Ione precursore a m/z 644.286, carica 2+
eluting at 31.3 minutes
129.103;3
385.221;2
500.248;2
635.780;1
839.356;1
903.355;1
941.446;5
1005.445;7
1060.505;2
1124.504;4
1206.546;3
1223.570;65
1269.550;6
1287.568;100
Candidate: RLDDRM[Oxidation]SDTY
Est. probability: 90%
PTMs: oxidation on M6; Share of listed intensity explained: 59%; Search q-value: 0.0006; Protein: Voltage-gated potassium channel regulatory subunit KCNG3 (KCNG3, Q8TAE7); Position in protein: 115-124; Organism: Homo sapiens; Precursor neutral mass: 1286.557 Da
Peak labels: b3 at 385.221 | b4 at 500.248 | p-NH3²⁺ at 635.780 | y7-CH4SO at 839.356 | y7 at 903.355 | b8-CH4SO at 941.446 | b8 at 1005.445 | p at 1287.568

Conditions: Source species: Homo sapiens. Sample conditions: strain: HCT116; material: colon cancer cells. The peptides were measured without protease digestion. MS used: Orbitrap Fusion Lumos.